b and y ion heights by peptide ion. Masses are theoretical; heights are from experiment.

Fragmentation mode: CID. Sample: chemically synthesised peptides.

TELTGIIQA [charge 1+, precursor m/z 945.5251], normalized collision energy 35
• 331.198 — 40 "y3"
• 344.182 — 40 "b3"
• 444.282 — 20 "y4"
• 445.229 — 20 "b4"
• 501.303 — 60 "y5"
• 502.251 — 70 "b5"
• 602.351 — 150 "y6"
• 615.335 — 839 "b6"
• 715.435 — 210 "y7"
• 728.419 — 999 "b7"
• 856.477 — 709 "b8"

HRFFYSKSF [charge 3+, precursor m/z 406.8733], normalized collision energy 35
• 147.587 — 30 "b2(2+)"
• 166.086 — 470 "y1"
• 221.121 — 40 "b3(2+)"
• 234.626 — 250 "y4(2+)"
• 253.118 — 260 "y2"
• 294.167 — 150 "b2"
• 316.158 — 70 "y5(2+)"
• 376.187 — 230 "b5(2+)"
• 381.213 — 30 "y3"
• 389.692 — 220 "y6(2+)"
• 419.703 — 70 "b6(2+)"
• 441.236 — 40 "b3"
• 463.226 — 30 "y7(2+)"
• 468.245 — 150 "y4"
• 483.751 — 999 "b7(2+)"
• 527.267 — 609 "b8(2+)"
• 541.277 — 110 "y8(2+)"
• 588.304 — 80 "b4"
• 631.309 — 130 "y5"
• 751.367 — 90 "b5"
• 838.399 — 110 "b6"
• 925.445 — 10 "y7"

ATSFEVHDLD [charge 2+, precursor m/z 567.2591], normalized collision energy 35
• 173.092 — 108 "b2"
• 247.129 — 40 "y2"
• 362.156 — 40 "y3"
• 364.167 — 13 "y6(2+)"
• 386.685 — 27 "b7(2+)"
• 407.193 — 40 "b4"
• 437.701 — 27 "y7(2+)"
• 444.198 — 108 "b8(2+)"
• 481.217 — 486 "y8(2+)"
• 499.215 — 351 "y4"
• 500.740 — 999 "b9(2+)"
• 531.741 — 149 "y9(2+)"
• 536.235 — 283 "b5"
• 598.283 — 283 "y5"
• 635.304 — 122 "b6"
• 727.326 — 378 "y6"
• 772.362 — 108 "b7"
• 874.394 — 243 "y7"
• 887.389 — 149 "b8"
• 961.426 — 932 "y8"
• 1000.473 — 526 "b9"

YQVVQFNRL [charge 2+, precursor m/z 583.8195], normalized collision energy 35
• 275.161 — 140 "y4(2+)"
• 288.203 — 60 "y2"
• 292.129 — 829 "b2"
• 339.190 — 10 "y5(2+)"
• 391.198 — 500 "b3"
• 402.246 — 200 "y3"
• 438.259 — 10 "y7(2+)"
• 490.266 — 210 "b4"
• 502.288 — 60 "y8(2+)"
• 518.272 — 360 "b8(2+)"
• 549.314 — 400 "y4"
• 618.325 — 110 "b5"
• 677.373 — 649 "y5"
• 765.393 — 70 "b6"
• 776.441 — 809 "y6"
• 875.510 — 999 "y7"
• 879.436 — 30 "b7"
• 1035.537 — 10 "b8"

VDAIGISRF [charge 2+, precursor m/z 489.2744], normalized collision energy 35
• 166.086 — 270 "y1"
• 215.103 — 130 "b2"
• 286.140 — 210 "b3"
• 322.187 — 60 "y2"
• 382.227 — 70 "y7(2+)"
• 399.224 — 380 "b4"
• 406.735 — 480 "b8(2+)"
• 409.219 — 340 "y3"
• 439.740 — 60 "y8(2+)"
• 456.245 — 170 "b5"
• 522.303 — 170 "y4"
• 569.329 — 200 "b6"
• 579.325 — 999 "y5"
• 656.361 — 20 "b7"
• 692.409 — 130 "y6"
• 763.446 — 180 "y7"
• 812.462 — 470 "b8"
• 878.473 — 20 "y8"

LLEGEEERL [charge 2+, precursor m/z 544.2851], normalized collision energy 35
• 227.175 — 350 "b2"
• 288.203 — 80 "y2"
• 338.169 — 20 "y5(2+)"
• 356.218 — 130 "b3"
• 413.239 — 160 "b4"
• 417.246 — 120 "y3"
• 431.201 — 190 "y7(2+)"
• 478.738 — 360 "b8(2+)"
• 487.743 — 220 "y8(2+)"
• 671.325 — 30 "b6"
• 675.331 — 80 "y5"
• 732.352 — 490 "y6"
• 800.367 — 20 "b7"
• 861.395 — 999 "y7"
• 956.468 — 30 "b8"
• 974.479 — 30 "y8"

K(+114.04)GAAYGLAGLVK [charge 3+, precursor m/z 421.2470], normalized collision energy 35
• 147.113 — 100 "y1"
• 244.166 — 90 "y5(2+)"
• 246.181 — 110 "y2"
• 300.167 — 10 "b2"
• 300.708 — 210 "y6(2+)"
• 303.156 — 70 "b5(2+)"
• 329.218 — 250 "y7(2+)"
• 331.666 — 130 "b6(2+)"
• 359.265 — 60 "y3"
• 371.204 — 70 "b3"
• 388.208 — 879 "b7(2+)"
• 410.750 — 150 "y8(2+)"
• 416.287 — 350 "y4"
• 442.241 — 160 "b4"
• 446.269 — 20 "y9(2+)"
• 452.238 — 60 "b9(2+)"
• 487.324 — 999 "y5"
• 508.780 — 150 "b10(2+)"
• 510.298 — 20 "y11(2+)"
• 558.314 — 120 "b11(2+)"
• 600.408 — 130 "y6"
• 605.304 — 190 "b5"
• 657.429 — 220 "y7"
• 662.326 — 300 "b6"
• 775.410 — 90 "b7"

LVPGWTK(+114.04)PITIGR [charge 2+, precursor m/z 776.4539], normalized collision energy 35
• 593.341 — 10 "y9(2+)"
• 656.409 — 40 "y6"
• 670.378 — 999 "y11(2+)"
• 719.912 — 10 "y12(2+)"
• 898.547 — 10 "y7"
• 999.595 — 20 "y8"
• 1339.748 — 10 "y11"